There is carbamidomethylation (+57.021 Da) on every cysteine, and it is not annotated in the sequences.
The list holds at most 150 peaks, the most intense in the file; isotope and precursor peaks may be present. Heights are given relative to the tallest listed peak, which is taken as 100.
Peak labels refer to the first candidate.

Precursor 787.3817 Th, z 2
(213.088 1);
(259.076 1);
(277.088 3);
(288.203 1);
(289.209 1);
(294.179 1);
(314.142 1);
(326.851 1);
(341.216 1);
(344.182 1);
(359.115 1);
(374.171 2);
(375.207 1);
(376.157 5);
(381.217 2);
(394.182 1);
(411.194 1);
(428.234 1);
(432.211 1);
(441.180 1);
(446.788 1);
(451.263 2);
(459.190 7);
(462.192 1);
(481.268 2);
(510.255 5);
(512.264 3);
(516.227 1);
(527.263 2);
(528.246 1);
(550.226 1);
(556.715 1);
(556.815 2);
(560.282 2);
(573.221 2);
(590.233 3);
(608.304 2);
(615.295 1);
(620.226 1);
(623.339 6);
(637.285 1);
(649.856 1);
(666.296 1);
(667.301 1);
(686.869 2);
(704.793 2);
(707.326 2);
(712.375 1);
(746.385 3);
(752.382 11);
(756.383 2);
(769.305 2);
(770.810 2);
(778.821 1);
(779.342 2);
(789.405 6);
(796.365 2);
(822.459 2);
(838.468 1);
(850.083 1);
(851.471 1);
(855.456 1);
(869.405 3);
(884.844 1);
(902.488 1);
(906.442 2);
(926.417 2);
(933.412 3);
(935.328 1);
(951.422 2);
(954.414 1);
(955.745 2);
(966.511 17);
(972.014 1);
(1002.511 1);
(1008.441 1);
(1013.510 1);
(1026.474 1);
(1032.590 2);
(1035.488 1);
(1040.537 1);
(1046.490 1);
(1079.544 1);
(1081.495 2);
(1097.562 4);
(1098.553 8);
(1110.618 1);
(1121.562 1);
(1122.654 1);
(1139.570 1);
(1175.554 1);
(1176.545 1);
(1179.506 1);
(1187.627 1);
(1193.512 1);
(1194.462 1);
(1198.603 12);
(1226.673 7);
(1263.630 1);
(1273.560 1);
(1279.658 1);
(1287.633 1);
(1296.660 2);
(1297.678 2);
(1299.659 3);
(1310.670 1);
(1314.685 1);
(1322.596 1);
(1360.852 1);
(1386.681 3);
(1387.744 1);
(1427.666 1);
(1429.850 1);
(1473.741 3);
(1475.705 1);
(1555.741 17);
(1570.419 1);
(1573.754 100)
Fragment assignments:
1573.754 prec
966.511 y7
1198.603 y9
752.382 y6
459.190 b4-H2O
623.339 y5
510.255 y4
376.157 b3
1097.562 y8
277.088 b2
590.233 b5-H2O
933.412 b7-H2O
381.217 y3
951.422 b7
1046.490 b8-H2O
259.076 b2-H2O
1079.544 y8-H2O
213.088 b2-CH4SO
1427.666 b11
1322.596 b10-H2O
1279.658 y10-H2O
1175.554 b9-H2O
Suggested sequence: EM[+15.9949]VTMK[+86.0368]ELEFSK
Assignment confidence: fairly high, 90%
Modified residues: oxidation on M2 and hydroxyisobutyrylation on K6 | Mass error: +4.6 ppm | Intensity explained: 54% | Bonds covered: 9 of 11 | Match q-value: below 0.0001 | Species: Mus musculus

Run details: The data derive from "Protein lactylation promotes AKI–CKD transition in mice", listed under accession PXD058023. Source organism: Mus musculus. Recorded for this sample: material: kidney. Digest: trypsin. MS/MS acquired on timsTOF Pro. These are deconvoluted peaks, so an ion of higher charge, the precursor included, can appear at its 1+ m/z.